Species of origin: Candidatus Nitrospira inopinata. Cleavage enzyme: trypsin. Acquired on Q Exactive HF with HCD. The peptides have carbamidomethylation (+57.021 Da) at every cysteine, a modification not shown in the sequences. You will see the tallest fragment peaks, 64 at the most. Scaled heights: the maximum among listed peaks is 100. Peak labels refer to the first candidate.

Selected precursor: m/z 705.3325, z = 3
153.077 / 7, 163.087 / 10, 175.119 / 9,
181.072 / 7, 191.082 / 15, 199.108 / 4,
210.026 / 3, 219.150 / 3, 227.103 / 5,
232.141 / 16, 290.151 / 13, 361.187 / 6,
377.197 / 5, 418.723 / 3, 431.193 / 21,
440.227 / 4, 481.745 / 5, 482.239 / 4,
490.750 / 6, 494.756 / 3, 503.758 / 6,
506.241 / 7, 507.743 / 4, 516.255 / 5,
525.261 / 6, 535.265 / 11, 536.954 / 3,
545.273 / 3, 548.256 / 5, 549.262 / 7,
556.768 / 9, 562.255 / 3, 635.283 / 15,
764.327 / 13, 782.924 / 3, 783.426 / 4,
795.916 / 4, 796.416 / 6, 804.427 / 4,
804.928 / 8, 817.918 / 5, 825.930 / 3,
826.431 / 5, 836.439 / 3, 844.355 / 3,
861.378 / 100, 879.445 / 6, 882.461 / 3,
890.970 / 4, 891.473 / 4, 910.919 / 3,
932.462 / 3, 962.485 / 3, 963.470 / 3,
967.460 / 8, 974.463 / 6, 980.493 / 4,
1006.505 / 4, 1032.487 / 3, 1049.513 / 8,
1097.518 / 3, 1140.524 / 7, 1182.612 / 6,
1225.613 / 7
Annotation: 175.119 = y1 +R, 377.197 = y3 +AM, 506.241 = y4 +E, 635.283 = y5 +E, 764.327 = y6 +E, 861.378 = y7 +P, 431.193 = y7++, 974.463 = y8 +I, 910.919 = y15++, 967.460 = y16++ +L, 181.072 = b1 +(+43.01)-H, 879.445 = b7, 440.227 = b7++, 980.493 = b8 +T, 490.750 = b8++, 1140.524 = b9 +C, 844.355 = y7-NH3, 962.485 = b8-H2O, 963.470 = b8-NH3, 481.745 = b8-H2O++, 482.239 = b8-NH3++, 562.255 = b9-NH3++, 153.077 = a1, 199.108 = int(PE-CO), 227.103 = int(PE)
First choice: (+43.01)-HLNRVTDTCIPEEEAMR, 90%
Modifications: carbamylation on the N-terminus | Calculated mass: 2112.9681 Da | Mass error: +3.6 ppm | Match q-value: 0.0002 | Taxon: Candidatus Nitrospira | Measured neutral mass: 2112.976 Da | Order taken from the database: N3-D7, A15-M16